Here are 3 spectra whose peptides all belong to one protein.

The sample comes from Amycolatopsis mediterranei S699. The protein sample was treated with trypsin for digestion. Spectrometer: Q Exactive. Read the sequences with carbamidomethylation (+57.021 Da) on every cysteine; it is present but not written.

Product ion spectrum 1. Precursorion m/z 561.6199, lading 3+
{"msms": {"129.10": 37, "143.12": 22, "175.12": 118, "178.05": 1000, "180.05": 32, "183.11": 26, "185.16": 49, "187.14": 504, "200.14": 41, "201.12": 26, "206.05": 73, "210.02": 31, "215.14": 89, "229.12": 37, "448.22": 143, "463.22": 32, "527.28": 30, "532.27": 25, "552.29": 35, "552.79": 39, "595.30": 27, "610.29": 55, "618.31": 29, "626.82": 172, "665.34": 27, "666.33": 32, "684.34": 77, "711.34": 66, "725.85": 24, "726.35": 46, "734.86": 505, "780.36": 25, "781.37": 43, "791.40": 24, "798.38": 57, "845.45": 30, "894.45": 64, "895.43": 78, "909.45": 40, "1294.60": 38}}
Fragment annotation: y1 +R at 175.12; y4 +EID at 532.27; y8^2+ at 527.28; y10^2+ +QA at 626.82; y11^2+ +D at 684.34; y12^2+ +T at 734.86; y13^2+ +I at 791.40; b2 +TI at 215.14; y10-NH3^2+ at 618.31; y12-H2O^2+ at 725.85; y12-NH3^2+ at 726.35; a2 at 187.14; internal ID-CO at 201.12; internal ID at 229.12
Interpretation: TITDQAHIRDEIDR, secure

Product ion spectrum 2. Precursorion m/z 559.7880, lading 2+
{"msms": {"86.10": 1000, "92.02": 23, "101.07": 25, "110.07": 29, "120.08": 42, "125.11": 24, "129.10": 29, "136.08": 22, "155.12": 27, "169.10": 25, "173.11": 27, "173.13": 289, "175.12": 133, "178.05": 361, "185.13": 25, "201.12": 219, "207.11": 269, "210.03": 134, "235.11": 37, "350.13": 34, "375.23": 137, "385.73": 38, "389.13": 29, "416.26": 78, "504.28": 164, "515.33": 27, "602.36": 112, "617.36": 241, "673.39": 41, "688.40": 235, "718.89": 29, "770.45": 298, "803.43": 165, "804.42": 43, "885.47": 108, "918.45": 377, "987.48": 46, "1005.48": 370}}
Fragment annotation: y1 +R at 175.12; y3 +SL at 375.23; y4 +E at 504.28; y5 +L at 617.36; y6 +A at 688.40; y7 +D at 803.43; y8 +D at 918.45; y9 +S at 1005.48; b2 +LS at 201.12; y9-H2O at 987.48; a2 at 173.13; internal AL at 185.13; internal SDDA at 389.13; immonium L/I at 86.10
Interpretation: LSDDALESLR, secure
Looks chimeric with: SFDPASVGIAR (2+, m/z 560.29): b2 at 235.11; b3 at 350.13; y4 at 416.26; y5 at 515.33; y6 at 602.36; y8 at 770.45

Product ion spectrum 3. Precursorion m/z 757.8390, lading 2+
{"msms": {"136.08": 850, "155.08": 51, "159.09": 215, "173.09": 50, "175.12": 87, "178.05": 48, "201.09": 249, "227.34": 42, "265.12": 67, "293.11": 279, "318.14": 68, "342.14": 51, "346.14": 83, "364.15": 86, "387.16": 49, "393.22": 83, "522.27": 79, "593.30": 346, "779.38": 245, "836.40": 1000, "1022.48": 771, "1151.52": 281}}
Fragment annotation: y1 +R at 175.12; y3 +FA at 393.22; y4 +E at 522.27; y5 +A at 593.30; y6 +W at 779.38; y7 +G at 836.40; y8 +W at 1022.48; y9 +E at 1151.52; b2 +EA at 201.09; b3 +Y at 364.15; b3-H2O at 346.14; a2 at 173.09; internal YE-CO at 265.12; internal YE at 293.11; immonium Y at 136.08; immonium W at 159.09
Interpretation: EAYEWGWAEFAR, secure

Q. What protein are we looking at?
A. DUF885 domain-containing protein (RAM_11845, A0A9R0U7N8).

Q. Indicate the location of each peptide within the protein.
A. EAYEWGWAEFAR (243-254), LSDDALESLR (300-309), TITDQAHIRDEIDR (480-493).

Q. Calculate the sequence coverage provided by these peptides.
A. 36 out of 554 residues (6%).